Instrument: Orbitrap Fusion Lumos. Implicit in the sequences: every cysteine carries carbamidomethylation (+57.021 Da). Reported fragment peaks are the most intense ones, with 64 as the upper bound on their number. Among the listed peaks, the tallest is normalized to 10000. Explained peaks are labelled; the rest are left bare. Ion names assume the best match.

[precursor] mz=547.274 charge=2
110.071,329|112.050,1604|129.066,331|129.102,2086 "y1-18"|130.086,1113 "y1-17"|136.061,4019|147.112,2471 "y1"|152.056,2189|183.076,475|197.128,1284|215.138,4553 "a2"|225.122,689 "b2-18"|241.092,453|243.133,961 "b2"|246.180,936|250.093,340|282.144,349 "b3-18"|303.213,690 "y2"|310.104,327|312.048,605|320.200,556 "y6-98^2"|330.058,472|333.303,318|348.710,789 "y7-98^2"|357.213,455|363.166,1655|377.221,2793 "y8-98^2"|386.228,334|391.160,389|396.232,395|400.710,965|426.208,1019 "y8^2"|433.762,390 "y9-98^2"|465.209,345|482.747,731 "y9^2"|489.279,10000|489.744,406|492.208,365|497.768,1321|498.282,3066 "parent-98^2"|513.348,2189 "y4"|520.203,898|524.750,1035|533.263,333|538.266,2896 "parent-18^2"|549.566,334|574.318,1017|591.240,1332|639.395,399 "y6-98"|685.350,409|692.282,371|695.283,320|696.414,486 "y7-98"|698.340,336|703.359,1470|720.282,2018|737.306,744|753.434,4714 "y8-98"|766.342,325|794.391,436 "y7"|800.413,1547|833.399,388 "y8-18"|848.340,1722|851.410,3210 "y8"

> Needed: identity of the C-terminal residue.
Lysine, symbol K.

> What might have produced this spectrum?
EIGGGS(+79.97)PIRK
Confidence: 99%

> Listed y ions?
y1, y2, y4, y7, y8 and y9.

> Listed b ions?
b2.

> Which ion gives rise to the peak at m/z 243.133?
Peak m/z 243.133 -> b2: the first 2 residues (EI), charge 1+.